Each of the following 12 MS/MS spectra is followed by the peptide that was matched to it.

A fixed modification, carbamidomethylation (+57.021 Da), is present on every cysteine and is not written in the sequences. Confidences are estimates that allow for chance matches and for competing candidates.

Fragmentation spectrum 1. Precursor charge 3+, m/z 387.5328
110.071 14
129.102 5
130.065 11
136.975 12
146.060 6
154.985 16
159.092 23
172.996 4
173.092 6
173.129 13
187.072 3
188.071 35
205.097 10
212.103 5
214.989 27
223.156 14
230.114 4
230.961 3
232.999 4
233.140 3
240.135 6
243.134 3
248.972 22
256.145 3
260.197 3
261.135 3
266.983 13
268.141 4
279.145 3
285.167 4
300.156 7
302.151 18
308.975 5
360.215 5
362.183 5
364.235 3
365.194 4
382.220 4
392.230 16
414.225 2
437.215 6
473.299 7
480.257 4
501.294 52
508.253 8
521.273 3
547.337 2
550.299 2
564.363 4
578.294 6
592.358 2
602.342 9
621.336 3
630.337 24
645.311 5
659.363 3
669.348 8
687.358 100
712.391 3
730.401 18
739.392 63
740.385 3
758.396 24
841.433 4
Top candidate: HLHLEGATPW - 99%
Precursor error: -0.7 ppm; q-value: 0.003
Peak assignments:
110.071 14 imm. H
129.102 5 unassigned
130.065 11 unassigned
136.975 12 unassigned
146.060 6 unassigned
154.985 16 unassigned
159.092 23 imm. W
172.996 4 unassigned
173.092 6 internal-AT
173.129 13 unassigned
187.072 3 internal-EG
188.071 35 unassigned
205.097 10 y1+
212.103 5 internal-GAT-H2O
214.989 27 unassigned
223.156 14 a2+
230.114 4 internal-GAT
230.961 3 unassigned
232.999 4 unassigned
233.140 3 b2-H2O+
240.135 6 unassigned
243.134 3 internal-LE
248.972 22 unassigned
256.145 3 unassigned
260.197 3 unassigned
261.135 3 unassigned
266.983 13 unassigned
268.141 4 unassigned
279.145 3 unassigned
285.167 4 unassigned
300.156 7 internal-LEG
302.151 18 y2+
308.975 5 unassigned
360.215 5 a3+
362.183 5 unassigned
364.235 3 internal-LHL
365.194 4 unassigned
382.220 4 unassigned
392.230 16 unassigned
414.225 2 unassigned
437.215 6 internal-HLEG
473.299 7 a4+
480.257 4 unassigned
501.294 52 b4+
508.253 8 unassigned
521.273 3 unassigned
547.337 2 unassigned
550.299 2 unassigned
564.363 4 unassigned
578.294 6 unassigned
592.358 2 unassigned
602.342 9 a5+
621.336 3 unassigned
630.337 24 b5+
645.311 5 unassigned
659.363 3 a6+
669.348 8 b6-H2O+
687.358 100 b6+
712.391 3 unassigned
730.401 18 a7+
739.392 63 unassigned
740.385 3 b7-H2O+
758.396 24 b7+
841.433 4 b8-H2O+

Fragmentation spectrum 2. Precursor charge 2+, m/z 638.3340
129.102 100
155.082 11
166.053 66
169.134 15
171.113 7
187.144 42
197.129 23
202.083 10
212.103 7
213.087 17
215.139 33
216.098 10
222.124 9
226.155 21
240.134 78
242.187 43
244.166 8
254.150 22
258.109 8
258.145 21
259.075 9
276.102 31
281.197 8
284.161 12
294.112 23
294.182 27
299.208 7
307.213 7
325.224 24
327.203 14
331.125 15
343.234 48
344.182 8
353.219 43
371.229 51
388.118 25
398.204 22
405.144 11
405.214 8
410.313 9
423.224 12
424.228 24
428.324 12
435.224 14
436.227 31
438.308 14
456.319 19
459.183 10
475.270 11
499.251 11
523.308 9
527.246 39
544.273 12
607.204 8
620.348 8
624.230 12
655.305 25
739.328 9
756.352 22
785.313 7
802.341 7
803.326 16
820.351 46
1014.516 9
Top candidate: IKTIPVSNEQM[Oxidation] - 99%
Precursor error: -0.5 ppm; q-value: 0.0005
Peak assignments:
129.102 100 unassigned
155.082 11 unassigned
166.053 66 y1+
169.134 15 unassigned
171.113 7 unassigned
187.144 42 unassigned
197.129 23 unassigned
202.083 10 unassigned
212.103 7 unassigned
213.087 17 unassigned
215.139 33 unassigned
216.098 10 unassigned
222.124 9 unassigned
226.155 21 unassigned
240.134 78 unassigned
242.187 43 b2+
244.166 8 unassigned
254.150 22 unassigned
258.109 8 unassigned
258.145 21 unassigned
259.075 9 unassigned
276.102 31 y2-H2O+
281.197 8 unassigned
284.161 12 internal-PVS
294.112 23 y2+
294.182 27 unassigned
299.208 7 unassigned
307.213 7 unassigned
325.224 24 b3-H2O+
327.203 14 unassigned
331.125 15 internal-SNE
343.234 48 b3+
344.182 8 unassigned
353.219 43 unassigned
371.229 51 unassigned
388.118 25 unassigned
398.204 22 internal-PVSN
405.144 11 y3-H2O+
405.214 8 unassigned
410.313 9 unassigned
423.224 12 unassigned
424.228 24 unassigned
428.324 12 a4+
435.224 14 unassigned
436.227 31 unassigned
438.308 14 b4-H2O+
456.319 19 b4+
459.183 10 internal-SNEQ
475.270 11 unassigned
499.251 11 unassigned
523.308 9 unassigned
527.246 39 internal-PVSNE
544.273 12 unassigned
607.204 8 y5-NH3+
620.348 8 unassigned
624.230 12 y5+
655.305 25 internal-PVSNEQ
739.328 9 unassigned
756.352 22 y7-CH4SO+
785.313 7 unassigned
802.341 7 y7-H2O+
803.326 16 y7-NH3+
820.351 46 y7+
1014.516 9 unassigned

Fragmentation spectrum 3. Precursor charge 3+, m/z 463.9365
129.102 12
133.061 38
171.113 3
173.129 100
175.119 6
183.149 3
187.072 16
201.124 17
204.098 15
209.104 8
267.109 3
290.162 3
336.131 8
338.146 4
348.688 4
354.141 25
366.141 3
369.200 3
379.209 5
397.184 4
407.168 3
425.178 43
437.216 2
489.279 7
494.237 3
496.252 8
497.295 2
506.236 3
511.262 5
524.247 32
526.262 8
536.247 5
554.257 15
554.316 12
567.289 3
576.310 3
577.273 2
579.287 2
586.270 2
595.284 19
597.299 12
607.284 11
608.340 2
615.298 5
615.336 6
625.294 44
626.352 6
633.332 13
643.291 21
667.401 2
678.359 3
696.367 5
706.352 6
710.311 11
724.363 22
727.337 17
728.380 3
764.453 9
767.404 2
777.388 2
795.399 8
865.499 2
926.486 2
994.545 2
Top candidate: KGPLETPIGKGHR - 90%
Precursor error: -0.8 ppm; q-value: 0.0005
Peak assignments:
129.102 12 unassigned
133.061 38 unassigned
171.113 3 unassigned
173.129 100 unassigned
175.119 6 y1+
183.149 3 unassigned
187.072 16 unassigned
201.124 17 unassigned
204.098 15 unassigned
209.104 8 unassigned
267.109 3 unassigned
290.162 3 unassigned
336.131 8 unassigned
338.146 4 unassigned
348.688 4 unassigned
354.141 25 unassigned
366.141 3 unassigned
369.200 3 y3+
379.209 5 unassigned
397.184 4 unassigned
407.168 3 unassigned
425.178 43 unassigned
437.216 2 unassigned
489.279 7 unassigned
494.237 3 unassigned
496.252 8 unassigned
497.295 2 y4+
506.236 3 unassigned
511.262 5 unassigned
524.247 32 unassigned
526.262 8 unassigned
536.247 5 unassigned
554.257 15 unassigned
554.316 12 y5+
567.289 3 unassigned
576.310 3 unassigned
577.273 2 unassigned
579.287 2 unassigned
586.270 2 unassigned
595.284 19 unassigned
597.299 12 unassigned
607.284 11 unassigned
608.340 2 b12++
615.298 5 unassigned
615.336 6 unassigned
625.294 44 unassigned
626.352 6 b6+
633.332 13 unassigned
643.291 21 unassigned
667.401 2 y6+
678.359 3 unassigned
696.367 5 unassigned
706.352 6 unassigned
710.311 11 unassigned
724.363 22 unassigned
727.337 17 unassigned
728.380 3 unassigned
764.453 9 y7+
767.404 2 unassigned
777.388 2 unassigned
795.399 8 unassigned
865.499 2 y8+
926.486 2 unassigned
994.545 2 y9+

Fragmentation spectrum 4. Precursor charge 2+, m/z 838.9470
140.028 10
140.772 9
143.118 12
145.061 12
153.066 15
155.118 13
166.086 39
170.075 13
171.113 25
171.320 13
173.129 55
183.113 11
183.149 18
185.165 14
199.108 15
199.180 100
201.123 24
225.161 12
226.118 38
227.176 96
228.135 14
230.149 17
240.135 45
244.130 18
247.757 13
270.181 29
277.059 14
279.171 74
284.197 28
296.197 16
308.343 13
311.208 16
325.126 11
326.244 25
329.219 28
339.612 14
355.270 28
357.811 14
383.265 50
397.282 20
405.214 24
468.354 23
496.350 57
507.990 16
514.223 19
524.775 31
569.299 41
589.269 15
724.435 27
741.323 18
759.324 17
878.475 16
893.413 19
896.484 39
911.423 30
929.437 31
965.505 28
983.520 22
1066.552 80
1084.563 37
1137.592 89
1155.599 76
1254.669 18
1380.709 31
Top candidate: LLVGLGGNN[Deamidated]GSTAVGSIF - 95%
Precursor error: +0.8 ppm; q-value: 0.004
Peak assignments:
140.028 10 unassigned
140.772 9 unassigned
143.118 12 internal-GL-CO
145.061 12 internal-GS
153.066 15 unassigned
155.118 13 unassigned
166.086 39 y1+
170.075 13 unassigned
171.113 25 internal-GL
171.320 13 unassigned
173.129 55 internal-SI-CO
183.113 11 internal-SI-H2O
183.149 18 unassigned
185.165 14 unassigned
199.108 15 unassigned
199.180 100 a2+
201.123 24 internal-SI
225.161 12 unassigned
226.118 38 internal-VGS-H2O
227.176 96 b2+
228.135 14 internal-GLG
230.149 17 unassigned
240.135 45 unassigned
244.130 18 internal-VGS
247.757 13 unassigned
270.181 29 internal-LVG
277.059 14 unassigned
279.171 74 y2+
284.197 28 unassigned
296.197 16 unassigned
308.343 13 unassigned
311.208 16 unassigned
325.126 11 unassigned
326.244 25 b3+
329.219 28 unassigned
339.612 14 unassigned
355.270 28 a4+
357.811 14 unassigned
383.265 50 b4+
397.282 20 unassigned
405.214 24 y4-H2O+
468.354 23 a5+
496.350 57 b5+
507.990 16 unassigned
514.223 19 unassigned
524.775 31 unassigned
569.299 41 unassigned
589.269 15 unassigned
724.435 27 b8+
741.323 18 unassigned
759.324 17 unassigned
878.475 16 b10-H2O+
893.413 19 unassigned
896.484 39 b10+
911.423 30 unassigned
929.437 31 unassigned
965.505 28 b11-H2O+
983.520 22 b11+
1066.552 80 b12-H2O+
1084.563 37 b12+
1137.592 89 b13-H2O+
1155.599 76 b13+
1254.669 18 b14+
1380.709 31 b16-H2O+

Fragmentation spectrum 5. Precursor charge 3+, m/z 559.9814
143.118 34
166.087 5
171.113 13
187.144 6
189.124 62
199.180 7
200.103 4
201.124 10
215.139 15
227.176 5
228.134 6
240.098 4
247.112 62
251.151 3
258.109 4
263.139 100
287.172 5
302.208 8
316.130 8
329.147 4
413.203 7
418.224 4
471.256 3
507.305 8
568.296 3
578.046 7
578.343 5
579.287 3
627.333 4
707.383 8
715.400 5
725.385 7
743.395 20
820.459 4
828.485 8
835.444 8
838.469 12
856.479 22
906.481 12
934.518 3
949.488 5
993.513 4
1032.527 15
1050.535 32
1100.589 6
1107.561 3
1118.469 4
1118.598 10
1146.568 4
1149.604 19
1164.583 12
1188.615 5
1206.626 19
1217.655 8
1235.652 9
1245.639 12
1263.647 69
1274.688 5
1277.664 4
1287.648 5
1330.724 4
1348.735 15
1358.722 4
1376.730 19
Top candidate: AGKHLAEQASGVGGLIGL - 99%
Precursor error: +0.8 ppm; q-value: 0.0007
Peak assignments:
143.118 34 unassigned
166.087 5 unassigned
171.113 13 y2-H2O+
187.144 6 unassigned
189.124 62 y2+
199.180 7 unassigned
200.103 4 unassigned
201.124 10 unassigned
215.139 15 unassigned
227.176 5 unassigned
228.134 6 internal-GGL
240.098 4 unassigned
247.112 62 unassigned
251.151 3 unassigned
258.109 4 unassigned
263.139 100 unassigned
287.172 5 unassigned
302.208 8 y3+
316.130 8 unassigned
329.147 4 internal-AEQ
413.203 7 unassigned
418.224 4 b8++
471.256 3 unassigned
507.305 8 b5+
568.296 3 unassigned
578.046 7 unassigned
578.343 5 b6+
579.287 3 unassigned
627.333 4 unassigned
707.383 8 b7+
715.400 5 unassigned
725.385 7 unassigned
743.395 20 unassigned
820.459 4 unassigned
828.485 8 unassigned
835.444 8 b8+
838.469 12 unassigned
856.479 22 unassigned
906.481 12 b9+
934.518 3 unassigned
949.488 5 unassigned
993.513 4 b10+
1032.527 15 b11-H2O+
1050.535 32 b11+
1100.589 6 y12+
1107.561 3 unassigned
1118.469 4 unassigned
1118.598 10 unassigned
1146.568 4 unassigned
1149.604 19 b12+
1164.583 12 unassigned
1188.615 5 b13-H2O+
1206.626 19 b13+
1217.655 8 unassigned
1235.652 9 a14+
1245.639 12 b14-H2O+
1263.647 69 b14+
1274.688 5 unassigned
1277.664 4 unassigned
1287.648 5 unassigned
1330.724 4 unassigned
1348.735 15 a15+
1358.722 4 b15-H2O+
1376.730 19 b15+

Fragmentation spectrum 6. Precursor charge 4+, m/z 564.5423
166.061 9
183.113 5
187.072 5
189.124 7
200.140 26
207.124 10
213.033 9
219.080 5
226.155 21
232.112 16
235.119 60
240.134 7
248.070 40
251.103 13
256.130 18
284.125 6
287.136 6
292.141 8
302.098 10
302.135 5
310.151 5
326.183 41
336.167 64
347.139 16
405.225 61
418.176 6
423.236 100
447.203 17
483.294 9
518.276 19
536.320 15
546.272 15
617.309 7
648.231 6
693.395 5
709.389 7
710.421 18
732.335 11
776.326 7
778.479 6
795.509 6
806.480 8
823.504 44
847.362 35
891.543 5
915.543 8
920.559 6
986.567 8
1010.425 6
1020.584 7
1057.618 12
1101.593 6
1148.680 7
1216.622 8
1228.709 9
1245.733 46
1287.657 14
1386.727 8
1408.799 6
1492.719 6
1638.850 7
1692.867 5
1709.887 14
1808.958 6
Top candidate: AKSCVADDYPKEKNLIPHGL - 99%
Precursor error: -0.7 ppm; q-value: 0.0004
Peak assignments:
166.061 9 unassigned
183.113 5 b2-NH3+
187.072 5 unassigned
189.124 7 y2+
200.140 26 b2+
207.124 10 unassigned
213.033 9 unassigned
219.080 5 unassigned
226.155 21 unassigned
232.112 16 unassigned
235.119 60 unassigned
240.134 7 unassigned
248.070 40 unassigned
251.103 13 unassigned
256.130 18 unassigned
284.125 6 unassigned
287.136 6 unassigned
292.141 8 internal-PHG
302.098 10 internal-ADD
302.135 5 unassigned
310.151 5 unassigned
326.183 41 y3+
336.167 64 unassigned
347.139 16 internal-SCV
405.225 61 y4-H2O+
418.176 6 internal-SCVA
423.236 100 y4+
447.203 17 b4+
483.294 9 internal-PKEK
518.276 19 a5+
536.320 15 y5+
546.272 15 b5+
617.309 7 b6+
648.231 6 unassigned
693.395 5 unassigned
709.389 7 unassigned
710.421 18 internal-PKEKNL
732.335 11 b7+
776.326 7 unassigned
778.479 6 unassigned
795.509 6 unassigned
806.480 8 unassigned
823.504 44 unassigned
847.362 35 b8+
891.543 5 y8+
915.543 8 unassigned
920.559 6 unassigned
986.567 8 unassigned
1010.425 6 b9+
1020.584 7 y9+
1057.618 12 unassigned
1101.593 6 unassigned
1148.680 7 y10+
1216.622 8 unassigned
1228.709 9 y11-NH3+
1245.733 46 y11+
1287.657 14 unassigned
1386.727 8 unassigned
1408.799 6 y12+
1492.719 6 b13+
1638.850 7 y14+
1692.867 5 y15-NH3+
1709.887 14 y15+
1808.958 6 y16+

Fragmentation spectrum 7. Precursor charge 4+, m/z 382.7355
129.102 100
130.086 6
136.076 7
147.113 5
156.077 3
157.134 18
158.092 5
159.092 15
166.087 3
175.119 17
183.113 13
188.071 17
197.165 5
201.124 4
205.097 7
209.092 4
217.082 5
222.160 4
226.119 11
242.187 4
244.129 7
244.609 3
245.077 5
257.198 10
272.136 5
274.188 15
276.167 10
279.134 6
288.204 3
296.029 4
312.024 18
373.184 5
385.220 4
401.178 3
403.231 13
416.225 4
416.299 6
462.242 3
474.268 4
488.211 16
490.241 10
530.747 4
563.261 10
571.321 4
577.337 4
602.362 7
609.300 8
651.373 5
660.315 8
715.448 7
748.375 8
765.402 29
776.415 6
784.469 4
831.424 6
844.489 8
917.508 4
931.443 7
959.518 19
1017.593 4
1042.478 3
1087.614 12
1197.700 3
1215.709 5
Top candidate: AIKKKDELERVAK - 99%
Precursor error: -1.0 ppm; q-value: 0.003
Peak assignments:
129.102 100 y1-H2O+
130.086 6 y1-NH3+
136.076 7 unassigned
147.113 5 y1+
156.077 3 unassigned
157.134 18 a2+
158.092 5 unassigned
159.092 15 unassigned
166.087 3 unassigned
175.119 17 unassigned
183.113 13 unassigned
188.071 17 unassigned
197.165 5 unassigned
201.124 4 y2-NH3+
205.097 7 unassigned
209.092 4 unassigned
217.082 5 unassigned
222.160 4 unassigned
226.119 11 unassigned
242.187 4 unassigned
244.129 7 unassigned
244.609 3 unassigned
245.077 5 unassigned
257.198 10 unassigned
272.136 5 unassigned
274.188 15 unassigned
276.167 10 unassigned
279.134 6 unassigned
288.204 3 unassigned
296.029 4 unassigned
312.024 18 unassigned
373.184 5 unassigned
385.220 4 unassigned
401.178 3 unassigned
403.231 13 unassigned
416.225 4 unassigned
416.299 6 unassigned
462.242 3 unassigned
474.268 4 unassigned
488.211 16 unassigned
490.241 10 unassigned
530.747 4 unassigned
563.261 10 unassigned
571.321 4 unassigned
577.337 4 unassigned
602.362 7 y5+
609.300 8 unassigned
651.373 5 unassigned
660.315 8 unassigned
715.448 7 y6+
748.375 8 unassigned
765.402 29 unassigned
776.415 6 unassigned
784.469 4 unassigned
831.424 6 unassigned
844.489 8 y7+
917.508 4 unassigned
931.443 7 unassigned
959.518 19 y8+
1017.593 4 unassigned
1042.478 3 unassigned
1087.614 12 y9+
1197.700 3 y10-H2O+
1215.709 5 y10+

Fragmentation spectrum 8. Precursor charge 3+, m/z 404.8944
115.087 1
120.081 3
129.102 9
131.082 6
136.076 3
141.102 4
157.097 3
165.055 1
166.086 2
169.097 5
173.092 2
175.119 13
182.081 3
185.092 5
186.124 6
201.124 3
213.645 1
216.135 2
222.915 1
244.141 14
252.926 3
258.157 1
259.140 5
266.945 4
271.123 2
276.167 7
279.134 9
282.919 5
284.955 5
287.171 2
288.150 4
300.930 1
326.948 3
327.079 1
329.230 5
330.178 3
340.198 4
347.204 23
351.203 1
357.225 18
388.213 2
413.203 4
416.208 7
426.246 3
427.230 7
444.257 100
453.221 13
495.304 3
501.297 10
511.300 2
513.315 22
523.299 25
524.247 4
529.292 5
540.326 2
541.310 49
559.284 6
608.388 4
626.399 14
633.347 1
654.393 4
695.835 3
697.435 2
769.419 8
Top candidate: SRLPSIDPATR - 99%
Precursor error: -0.7 ppm; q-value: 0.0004
Peak assignments:
115.087 1 unassigned
120.081 3 unassigned
129.102 9 unassigned
131.082 6 unassigned
136.076 3 unassigned
141.102 4 internal-PA-CO
157.097 3 internal-PS-CO
165.055 1 unassigned
166.086 2 unassigned
169.097 5 internal-PA
173.092 2 internal-AT
175.119 13 y1+
182.081 3 unassigned
185.092 5 internal-PS
186.124 6 unassigned
201.124 3 internal-SI
213.645 1 unassigned
216.135 2 unassigned
222.915 1 unassigned
244.141 14 b2+
252.926 3 unassigned
258.157 1 y2-H2O+
259.140 5 y2-NH3+
266.945 4 unassigned
271.123 2 unassigned
276.167 7 y2+
279.134 9 unassigned
282.919 5 unassigned
284.955 5 unassigned
287.171 2 unassigned
288.150 4 unassigned
300.930 1 unassigned
326.948 3 unassigned
327.079 1 unassigned
329.230 5 a3+
330.178 3 y3-NH3+
340.198 4 b3-NH3+
347.204 23 y3+
351.203 1 unassigned
357.225 18 b3+
388.213 2 unassigned
413.203 4 internal-PSID
416.208 7 unassigned
426.246 3 y4-H2O+
427.230 7 y4-NH3+
444.257 100 y4+
453.221 13 unassigned
495.304 3 unassigned
501.297 10 unassigned
511.300 2 unassigned
513.315 22 a5+
523.299 25 b5-H2O+
524.247 4 unassigned
529.292 5 unassigned
540.326 2 unassigned
541.310 49 b5+
559.284 6 y5+
608.388 4 unassigned
626.399 14 a6+
633.347 1 unassigned
654.393 4 b6+
695.835 3 unassigned
697.435 2 unassigned
769.419 8 b7+

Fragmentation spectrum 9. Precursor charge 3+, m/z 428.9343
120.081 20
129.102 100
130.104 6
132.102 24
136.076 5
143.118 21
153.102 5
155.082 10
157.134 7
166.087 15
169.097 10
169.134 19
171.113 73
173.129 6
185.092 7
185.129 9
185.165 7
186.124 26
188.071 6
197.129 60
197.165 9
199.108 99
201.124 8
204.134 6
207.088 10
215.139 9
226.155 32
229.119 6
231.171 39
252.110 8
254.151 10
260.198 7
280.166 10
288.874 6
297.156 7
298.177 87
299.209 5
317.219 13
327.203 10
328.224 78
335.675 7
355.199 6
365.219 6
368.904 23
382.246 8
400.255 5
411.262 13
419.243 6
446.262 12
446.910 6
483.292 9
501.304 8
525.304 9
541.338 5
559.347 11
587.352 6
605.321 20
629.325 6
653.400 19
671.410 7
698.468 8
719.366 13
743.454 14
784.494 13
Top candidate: KGLTTPKIEGKL - 90%
Precursor error: -0.2 ppm; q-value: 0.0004
Peak assignments:
120.081 20 unassigned
129.102 100 unassigned
130.104 6 unassigned
132.102 24 y1+
136.076 5 unassigned
143.118 21 unassigned
153.102 5 unassigned
155.082 10 unassigned
157.134 7 unassigned
166.087 15 unassigned
169.097 10 b2-NH3+
169.134 19 unassigned
171.113 73 unassigned
173.129 6 unassigned
185.092 7 unassigned
185.129 9 unassigned
185.165 7 unassigned
186.124 26 b2+
188.071 6 unassigned
197.129 60 unassigned
197.165 9 unassigned
199.108 99 unassigned
201.124 8 unassigned
204.134 6 unassigned
207.088 10 unassigned
215.139 9 unassigned
226.155 32 unassigned
229.119 6 unassigned
231.171 39 unassigned
252.110 8 unassigned
254.151 10 unassigned
260.198 7 y2+
280.166 10 unassigned
288.874 6 unassigned
297.156 7 unassigned
298.177 87 unassigned
299.209 5 b3+
317.219 13 y3+
327.203 10 unassigned
328.224 78 unassigned
335.675 7 unassigned
355.199 6 unassigned
365.219 6 unassigned
368.904 23 unassigned
382.246 8 b4-H2O+
400.255 5 b4+
411.262 13 b8-H2O++
419.243 6 unassigned
446.262 12 y4+
446.910 6 unassigned
483.292 9 b5-H2O+
501.304 8 b5+
525.304 9 unassigned
541.338 5 y5-H2O+
559.347 11 y5+
587.352 6 unassigned
605.321 20 unassigned
629.325 6 unassigned
653.400 19 unassigned
671.410 7 unassigned
698.468 8 unassigned
719.366 13 unassigned
743.454 14 unassigned
784.494 13 y7+

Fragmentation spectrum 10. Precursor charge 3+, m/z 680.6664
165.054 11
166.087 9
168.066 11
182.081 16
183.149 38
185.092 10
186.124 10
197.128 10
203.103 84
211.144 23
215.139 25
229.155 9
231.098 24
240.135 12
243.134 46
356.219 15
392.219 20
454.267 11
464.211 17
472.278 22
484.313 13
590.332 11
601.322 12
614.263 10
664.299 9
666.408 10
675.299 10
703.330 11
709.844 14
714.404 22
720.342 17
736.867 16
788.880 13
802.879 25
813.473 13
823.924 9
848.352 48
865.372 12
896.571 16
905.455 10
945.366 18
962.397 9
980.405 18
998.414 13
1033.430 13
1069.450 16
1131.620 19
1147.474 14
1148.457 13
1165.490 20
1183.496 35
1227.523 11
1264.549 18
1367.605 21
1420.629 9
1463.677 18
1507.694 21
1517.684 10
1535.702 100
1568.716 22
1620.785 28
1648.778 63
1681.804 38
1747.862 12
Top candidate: TEKLEIVNADDTPALPIY with a calcium ion in place of two protons (+37.947 Da); the site is not settled - 90%
Peak assignments:
165.054 11 unassigned
166.087 9 unassigned
168.066 11 unassigned
182.081 16 y1+
183.149 38 unassigned
185.092 10 unassigned
186.124 10 unassigned
197.128 10 unassigned
203.103 84 a2+
211.144 23 unassigned
215.139 25 unassigned
229.155 9 unassigned
231.098 24 b2+
240.135 12 unassigned
243.134 46 unassigned
356.219 15 internal-LEI
392.219 20 y3+
454.267 11 b4-H2O+
464.211 17 unassigned
472.278 22 b4+
484.313 13 internal-KLEI
590.332 11 unassigned
601.322 12 b5+
614.263 10 unassigned
664.299 9 unassigned
666.408 10 unassigned
675.299 10 b12-H2O++
703.330 11 unassigned
709.844 14 unassigned
714.404 22 b6+
720.342 17 unassigned
736.867 16 unassigned
788.880 13 unassigned
802.879 25 unassigned
813.473 13 b7+
823.924 9 unassigned
848.352 48 unassigned
865.372 12 unassigned
896.571 16 unassigned
905.455 10 y16++
945.366 18 unassigned
962.397 9 unassigned
980.405 18 unassigned
998.414 13 unassigned
1033.430 13 unassigned
1069.450 16 unassigned
1131.620 19 unassigned
1147.474 14 unassigned
1148.457 13 unassigned
1165.490 20 unassigned
1183.496 35 unassigned
1227.523 11 y11+
1264.549 18 unassigned
1367.605 21 b12+
1420.629 9 unassigned
1463.677 18 unassigned
1507.694 21 a14+
1517.684 10 b14-H2O+
1535.702 100 b14+
1568.716 22 y14+
1620.785 28 a15+
1648.778 63 b15+
1681.804 38 y15+
1747.862 12 unassigned

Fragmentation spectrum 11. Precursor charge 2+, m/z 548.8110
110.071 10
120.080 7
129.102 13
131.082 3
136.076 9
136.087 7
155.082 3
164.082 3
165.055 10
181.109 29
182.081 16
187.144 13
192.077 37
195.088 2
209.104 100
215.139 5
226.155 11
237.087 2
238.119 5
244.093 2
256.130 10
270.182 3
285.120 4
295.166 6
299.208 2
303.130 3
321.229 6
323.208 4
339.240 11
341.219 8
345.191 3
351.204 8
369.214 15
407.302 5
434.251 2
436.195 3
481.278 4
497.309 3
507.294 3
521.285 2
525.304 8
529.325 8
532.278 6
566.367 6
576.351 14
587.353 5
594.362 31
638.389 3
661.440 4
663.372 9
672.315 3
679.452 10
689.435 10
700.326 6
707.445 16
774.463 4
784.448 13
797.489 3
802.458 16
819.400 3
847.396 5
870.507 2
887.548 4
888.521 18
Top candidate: AHPKLPGTIY - 99%
Precursor error: -0.2 ppm; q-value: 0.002
Peak assignments:
110.071 10 imm. H
120.080 7 unassigned
129.102 13 unassigned
131.082 3 unassigned
136.076 9 imm. Y
136.087 7 unassigned
155.082 3 internal-PG
164.082 3 unassigned
165.055 10 unassigned
181.109 29 a2+
182.081 16 y1+
187.144 13 internal-TI-CO
192.077 37 unassigned
195.088 2 unassigned
209.104 100 b2+
215.139 5 internal-TI
226.155 11 internal-PK
237.087 2 unassigned
238.119 5 internal-PGT-H2O
244.093 2 unassigned
256.130 10 internal-PGT
270.182 3 unassigned
285.120 4 unassigned
295.166 6 y2+
299.208 2 unassigned
303.130 3 unassigned
321.229 6 unassigned
323.208 4 unassigned
339.240 11 internal-PKL
341.219 8 unassigned
345.191 3 unassigned
351.204 8 unassigned
369.214 15 internal-LPGT
407.302 5 unassigned
434.251 2 b4+
436.195 3 unassigned
481.278 4 unassigned
497.309 3 unassigned
507.294 3 unassigned
521.285 2 unassigned
525.304 8 unassigned
529.325 8 b5-H2O+
532.278 6 y5-H2O+
566.367 6 unassigned
576.351 14 unassigned
587.353 5 unassigned
594.362 31 internal-PKLPGT
638.389 3 unassigned
661.440 4 unassigned
663.372 9 y6+
672.315 3 unassigned
679.452 10 unassigned
689.435 10 unassigned
700.326 6 unassigned
707.445 16 unassigned
774.463 4 a8+
784.448 13 b8-H2O+
797.489 3 unassigned
802.458 16 b8+
819.400 3 unassigned
847.396 5 unassigned
870.507 2 y8-H2O+
887.548 4 unassigned
888.521 18 y8+

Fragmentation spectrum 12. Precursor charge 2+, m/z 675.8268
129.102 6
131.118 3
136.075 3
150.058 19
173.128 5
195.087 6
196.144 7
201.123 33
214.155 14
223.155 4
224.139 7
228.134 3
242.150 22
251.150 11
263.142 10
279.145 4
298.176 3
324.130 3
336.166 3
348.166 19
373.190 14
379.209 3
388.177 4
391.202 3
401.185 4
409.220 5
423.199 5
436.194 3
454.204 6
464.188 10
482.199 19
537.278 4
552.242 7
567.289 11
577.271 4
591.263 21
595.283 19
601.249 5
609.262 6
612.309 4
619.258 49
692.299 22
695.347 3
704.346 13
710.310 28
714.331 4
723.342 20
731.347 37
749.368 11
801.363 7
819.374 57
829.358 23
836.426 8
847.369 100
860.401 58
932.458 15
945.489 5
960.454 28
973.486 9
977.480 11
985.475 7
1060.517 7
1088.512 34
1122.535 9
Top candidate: DIHGEGTHIQIM - 99%
Precursor error: -0.5 ppm; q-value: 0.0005
Peak assignments:
129.102 6 unassigned
131.118 3 unassigned
136.075 3 unassigned
150.058 19 y1+
173.128 5 unassigned
195.087 6 internal-HG
196.144 7 unassigned
201.123 33 a2+
214.155 14 internal-IQ-CO
223.155 4 internal-IH-CO
224.139 7 unassigned
228.134 3 unassigned
242.150 22 internal-IQ
251.150 11 internal-IH
263.142 10 y2+
279.145 4 unassigned
298.176 3 unassigned
324.130 3 internal-HGE
336.166 3 unassigned
348.166 19 b3-H2O+
373.190 14 y3-H2O+
379.209 3 internal-HIQ
388.177 4 unassigned
391.202 3 y3+
401.185 4 unassigned
409.220 5 internal-GTHI
423.199 5 b4+
436.194 3 unassigned
454.204 6 unassigned
464.188 10 unassigned
482.199 19 unassigned
537.278 4 unassigned
552.242 7 b5+
567.289 11 unassigned
577.271 4 unassigned
591.263 21 unassigned
595.283 19 unassigned
601.249 5 unassigned
609.262 6 b6+
612.309 4 unassigned
619.258 49 unassigned
692.299 22 b7-H2O+
695.347 3 unassigned
704.346 13 unassigned
710.310 28 b7+
714.331 4 unassigned
723.342 20 unassigned
731.347 37 unassigned
749.368 11 unassigned
801.363 7 unassigned
819.374 57 a8+
829.358 23 b8-H2O+
836.426 8 unassigned
847.369 100 b8+
860.401 58 unassigned
932.458 15 a9+
945.489 5 unassigned
960.454 28 b9+
973.486 9 unassigned
977.480 11 unassigned
985.475 7 y9+
1060.517 7 a10+
1088.512 34 b10+
1122.535 9 y10+

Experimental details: The sample was taken from Caenorhabditis elegans. The digest was prepared with chymotrypsin.